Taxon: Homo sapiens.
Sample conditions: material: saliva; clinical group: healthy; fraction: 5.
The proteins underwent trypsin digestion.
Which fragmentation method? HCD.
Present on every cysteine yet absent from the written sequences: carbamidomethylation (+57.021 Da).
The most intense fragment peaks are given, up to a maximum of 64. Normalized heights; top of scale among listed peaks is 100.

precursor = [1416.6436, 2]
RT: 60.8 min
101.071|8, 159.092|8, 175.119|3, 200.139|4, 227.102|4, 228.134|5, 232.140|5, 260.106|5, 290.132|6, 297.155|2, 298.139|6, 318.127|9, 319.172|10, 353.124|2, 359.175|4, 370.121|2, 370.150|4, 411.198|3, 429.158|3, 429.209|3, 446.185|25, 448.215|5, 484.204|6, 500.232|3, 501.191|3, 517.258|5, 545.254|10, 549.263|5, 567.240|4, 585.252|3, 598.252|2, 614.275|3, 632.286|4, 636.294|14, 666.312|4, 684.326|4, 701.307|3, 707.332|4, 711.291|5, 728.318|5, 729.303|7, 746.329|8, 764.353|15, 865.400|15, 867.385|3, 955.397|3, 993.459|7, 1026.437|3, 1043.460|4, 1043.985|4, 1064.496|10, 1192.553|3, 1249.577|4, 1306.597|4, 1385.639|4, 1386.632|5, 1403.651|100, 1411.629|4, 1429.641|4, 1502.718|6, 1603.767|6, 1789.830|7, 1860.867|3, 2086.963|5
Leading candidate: WMQVSNPEAGETVPGGQAQTGASTESGR - 99%
Elemental formula: C116H182N36O45S
Calculated monoisotopic mass: 2831.2780 Da
Matched intensity: 91%
Protein match: Cornulin (CRNN, Q9UBG3)
Location: 387-414
Taxon: Homo sapiens
Measured neutral mass: 2831.273 Da
Order taken from the database: W1-M2, P7-E8, G10-E11
Peak assignments: 101.071 -> imm Q; 159.092 -> imm W; 175.119 -> y1+; 200.139 -> internal QV-CO; 227.102 -> internal PE; 228.134 -> internal QV; 232.140 -> y2+; 260.106 -> internal MQ; 290.132 -> a2+; 298.139 -> internal PEA; 318.127 -> b2+; 319.172 -> y3+; 359.175 -> internal MQV; 411.198 -> internal PGGQA; 429.158 -> b3-NH3+; 429.209 -> internal QVSN; 446.185 -> b3+; 448.215 -> y4+; 484.204 -> internal PEAGE; 517.258 -> a4+; 545.254 -> b4+; 549.263 -> y5+; 585.252 -> internal PEAGET; 614.275 -> b5-H2O+; 632.286 -> b5+; 636.294 -> y6+; 707.332 -> y7+; 728.318 -> b6-H2O+; 729.303 -> b6-NH3+; 746.329 -> b6+; 764.353 -> y8+; 865.400 -> y9+; 955.397 -> b8-NH3+; 993.459 -> y10+; 1026.437 -> b9-NH3+; 1043.460 -> b9+; 1043.985 -> y22++; 1064.496 -> y11+; 1192.553 -> y12+; 1249.577 -> y13+; 1306.597 -> y14+; 1385.639 -> y15-H2O+; 1386.632 -> y15-NH3+; 1403.651 -> y15+; 1411.629 -> b13-H2O+; 1429.641 -> b13+; 1502.718 -> y16+; 1603.767 -> y17+; 1789.830 -> y19+; 1860.867 -> y20+; 2086.963 -> y22+